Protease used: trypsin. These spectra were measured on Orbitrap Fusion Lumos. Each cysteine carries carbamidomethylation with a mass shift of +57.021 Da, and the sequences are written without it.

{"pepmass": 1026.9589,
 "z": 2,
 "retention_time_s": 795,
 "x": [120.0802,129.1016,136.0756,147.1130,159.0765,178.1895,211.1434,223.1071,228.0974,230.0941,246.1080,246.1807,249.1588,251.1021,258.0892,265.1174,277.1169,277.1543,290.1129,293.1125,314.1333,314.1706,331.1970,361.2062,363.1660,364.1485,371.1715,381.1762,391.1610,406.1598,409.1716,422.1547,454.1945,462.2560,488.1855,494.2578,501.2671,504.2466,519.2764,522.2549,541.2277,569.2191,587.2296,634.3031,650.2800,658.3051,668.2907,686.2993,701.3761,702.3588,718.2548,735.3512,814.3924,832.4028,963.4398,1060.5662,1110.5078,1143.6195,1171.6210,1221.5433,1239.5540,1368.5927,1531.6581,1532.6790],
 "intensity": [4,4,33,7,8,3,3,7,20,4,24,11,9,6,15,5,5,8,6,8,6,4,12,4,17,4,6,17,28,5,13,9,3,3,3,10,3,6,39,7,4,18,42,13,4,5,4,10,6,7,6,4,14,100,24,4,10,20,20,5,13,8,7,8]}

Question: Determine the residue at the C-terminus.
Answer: Lysine, K.

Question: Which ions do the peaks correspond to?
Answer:
147.1130  y1 +K
246.1807  y2 +V
361.2062  y3 +D
462.2560  y4 +T
519.2764  y5 +G
634.3031  y6 +D
735.3512  y7 +T
832.4028  y8 +P
963.4398  y9 +M
1110.5078  y10 +F
1239.5540  y11 +E
1368.5927  y12 +E
1531.6581  y13 +Y
159.0765  b2 +TG
246.1080  b3 +S
409.1716  b4 +Y
522.2549  b5 +I
129.1016  y1-H2O
501.2671  y5-H2O
814.3924  y8-H2O
1221.5433  y11-H2O
228.0974  b3-H2O
391.1610  b4-H2O
504.2466  b5-H2O
381.1762  a4
494.2578  a5
223.1071  SY-CO internal
249.1588  YI-CO internal
251.1021  SY internal
265.1174  YE-CO internal
277.1169  EF internal
277.1543  YI internal
293.1125  YE internal
314.1333  PTD internal
406.1598  EEF internal
422.1547  YEE internal
569.2191  YEEF internal
587.2296  PTDGTD internal
120.0802  Imm-F
136.0756  Imm-Y

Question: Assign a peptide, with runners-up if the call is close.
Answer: TGSYIYEEFMPTDGTDVK (very strong)

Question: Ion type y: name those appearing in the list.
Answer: y1, y2, y3, y4, y5, y6, y7, y8, y9, y10, y11, y12 and y13.

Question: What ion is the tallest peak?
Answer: Ion y8 is the peak at m/z 832.4028: the last 8 residues (PTDGTDVK), charge 1+.